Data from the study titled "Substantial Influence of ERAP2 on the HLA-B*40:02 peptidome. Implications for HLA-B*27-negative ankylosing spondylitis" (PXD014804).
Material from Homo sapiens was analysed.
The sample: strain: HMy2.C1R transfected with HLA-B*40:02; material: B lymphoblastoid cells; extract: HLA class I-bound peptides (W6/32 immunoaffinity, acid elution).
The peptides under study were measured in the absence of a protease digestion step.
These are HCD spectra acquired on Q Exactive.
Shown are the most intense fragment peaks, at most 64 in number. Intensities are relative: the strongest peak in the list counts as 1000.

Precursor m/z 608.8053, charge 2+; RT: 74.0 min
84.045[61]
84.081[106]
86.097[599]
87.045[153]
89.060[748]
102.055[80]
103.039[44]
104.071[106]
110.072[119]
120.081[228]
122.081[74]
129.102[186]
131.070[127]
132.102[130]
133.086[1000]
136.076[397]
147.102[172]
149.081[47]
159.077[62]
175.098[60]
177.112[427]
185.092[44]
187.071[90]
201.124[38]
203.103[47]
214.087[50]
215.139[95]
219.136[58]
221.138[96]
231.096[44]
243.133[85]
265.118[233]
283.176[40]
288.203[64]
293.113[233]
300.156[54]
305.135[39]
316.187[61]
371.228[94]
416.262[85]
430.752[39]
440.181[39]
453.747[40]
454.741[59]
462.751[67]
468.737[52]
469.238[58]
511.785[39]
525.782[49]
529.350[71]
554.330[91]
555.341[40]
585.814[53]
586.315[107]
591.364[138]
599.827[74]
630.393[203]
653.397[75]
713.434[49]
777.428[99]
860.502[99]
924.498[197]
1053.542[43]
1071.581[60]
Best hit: YEFM(+15.99)TIQRL
Match confidence: secure, 99%
Not ruled out: -
Modified residues: oxidation on M4; Chemical formula: C55H85N13O16S; Theoretical neutral mass: 1215.5958 Da; Share of listed intensity explained: 37%; Bonds covered: 8 of 8; From protein: Coiled-coil domain-containing protein 138 (CCDC138, Q96M89); Precursor neutral mass: 1215.596 Da; Order not fixed by the main ion series: none
Fragment assignments:
86.097 imm(L/I)
136.076 imm(Y)
293.113 b2
265.118 a2
120.081 imm(F)
630.393 y5
924.498 y7
132.102 y1
860.502 y7-CH4SO
777.428 y6
416.262 y3
102.055 imm(E)
529.350 y4
462.751 y7++
288.203 y2
84.045 imm(E-H2O)
713.434 y6-CH4SO
1053.542 y8
453.747 y7-H2O++
430.752 y7-CH4SO++
440.181 b3